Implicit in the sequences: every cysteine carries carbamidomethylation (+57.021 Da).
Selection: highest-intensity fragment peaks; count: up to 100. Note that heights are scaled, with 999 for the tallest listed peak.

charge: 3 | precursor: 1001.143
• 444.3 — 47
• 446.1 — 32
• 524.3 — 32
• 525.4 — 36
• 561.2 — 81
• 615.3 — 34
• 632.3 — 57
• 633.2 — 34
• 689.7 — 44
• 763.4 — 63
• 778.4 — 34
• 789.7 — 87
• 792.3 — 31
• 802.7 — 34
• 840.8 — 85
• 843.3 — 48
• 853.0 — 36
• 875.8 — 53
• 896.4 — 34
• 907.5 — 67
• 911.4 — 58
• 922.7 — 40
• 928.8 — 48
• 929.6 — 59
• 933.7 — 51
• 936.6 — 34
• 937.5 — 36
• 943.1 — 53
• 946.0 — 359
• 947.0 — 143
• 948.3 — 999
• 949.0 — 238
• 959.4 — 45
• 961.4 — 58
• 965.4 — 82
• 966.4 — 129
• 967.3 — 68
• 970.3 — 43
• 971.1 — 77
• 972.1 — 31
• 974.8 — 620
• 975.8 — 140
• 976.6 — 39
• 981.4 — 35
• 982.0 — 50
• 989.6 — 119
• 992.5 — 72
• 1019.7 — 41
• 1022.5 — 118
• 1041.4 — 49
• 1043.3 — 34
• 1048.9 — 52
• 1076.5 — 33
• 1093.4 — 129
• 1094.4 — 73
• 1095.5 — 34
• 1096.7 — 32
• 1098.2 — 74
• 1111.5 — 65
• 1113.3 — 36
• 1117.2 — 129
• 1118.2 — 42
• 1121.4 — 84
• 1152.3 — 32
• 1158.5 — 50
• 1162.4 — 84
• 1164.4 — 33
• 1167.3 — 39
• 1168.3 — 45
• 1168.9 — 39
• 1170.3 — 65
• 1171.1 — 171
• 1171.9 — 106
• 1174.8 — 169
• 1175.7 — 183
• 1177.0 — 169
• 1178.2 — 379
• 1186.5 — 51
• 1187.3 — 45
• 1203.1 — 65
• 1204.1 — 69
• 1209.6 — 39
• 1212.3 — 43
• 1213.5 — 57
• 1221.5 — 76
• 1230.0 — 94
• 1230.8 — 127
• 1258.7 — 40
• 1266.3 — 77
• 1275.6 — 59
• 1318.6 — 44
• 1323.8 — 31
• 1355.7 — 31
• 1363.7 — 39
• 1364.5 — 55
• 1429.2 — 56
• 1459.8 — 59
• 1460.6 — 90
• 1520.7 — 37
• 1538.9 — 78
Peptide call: VSPAVAYTADNSVYVAAGTAADGSMADGLEK (confidence 99%)
Modified residues: none
Calculated mass: 3000.4022 Da
Share of listed intensity explained: 25%
Neutral mass: 3000.407 Da
Labelled peaks:
y20-H2O++ 948.3
b20-H2O++ 946.0
b25-H2O++ or b12 1177.0
y11 1093.4
y10 1022.5
b8 789.7
b17++ 840.8
y11 isotope 1094.4
y9 907.5
b6 525.4

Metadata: The sample was sourced from Eubacterium limosum. Recorded for this sample: strain: ATCC 8486; genome: CP019962.1; material: cells; treatment: gamma-butyrobetaine as growth substrate; dose: 50 mM; medium: defined anaerobic low salt medium. Protease used: trypsin. Spectrometer: Orbitrap Fusion. MS2 resolution: low (0.5 m/z tolerance).